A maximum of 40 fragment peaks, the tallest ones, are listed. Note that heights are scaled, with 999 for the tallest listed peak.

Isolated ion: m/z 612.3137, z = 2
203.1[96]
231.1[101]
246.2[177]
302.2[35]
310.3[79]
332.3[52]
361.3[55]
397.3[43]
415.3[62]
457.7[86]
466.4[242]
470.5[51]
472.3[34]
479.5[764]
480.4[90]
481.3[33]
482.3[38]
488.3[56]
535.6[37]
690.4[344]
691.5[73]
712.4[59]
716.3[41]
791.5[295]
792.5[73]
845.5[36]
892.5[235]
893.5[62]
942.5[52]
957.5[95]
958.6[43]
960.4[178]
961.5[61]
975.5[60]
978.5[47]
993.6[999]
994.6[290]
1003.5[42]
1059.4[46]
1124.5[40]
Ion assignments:
246.2: y2
361.3: y3
302.2: y5++
690.4: y6
791.5: y7
892.5: y8
993.6: y9
1124.5: y10
231.1: b2
332.3: b3
978.5: b9
472.3: y4-H2O
975.5: y9-H2O
488.3: y9-H2O++
415.3: b4-H2O
845.5: b8-H2O
960.4: b9-H2O
203.1: a2
691.5: y6 13C
792.5: y7 13C
893.5: y8 13C
961.5: b9-H2O 13C
994.6: y9 13C
Proposed peptides:
1. VMTTTSIEDVK (prob. 99%)
Modified residues: none
Calculated monoisotopic mass: 1222.6115 Da
Share of listed intensity explained: 65%
Bonds covered: 8 of 10
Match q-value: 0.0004
Protein match: Malonyl CoA-acyl carrier protein transacylase (B9G79_09040, A0A1Z3N8D4)
Protein's organism: Bdellovibrio bacteriovorus
Observed mass: 1222.613 Da
Order taken from the database: I7-E8, V10-K11

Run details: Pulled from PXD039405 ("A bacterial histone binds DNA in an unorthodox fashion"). Sample details: organism: Bdellovibrio bacteriovorus; material: cells; extract: sucrose gradient top fraction (soluble cytosolic proteins); method: LTQ Orbitrap Velos, CID, 120 min stepped gradient. Peptides were produced with trypsin as the protease. Fragmentation type: CID. Fragment m/z values are accurate only to about 0.5.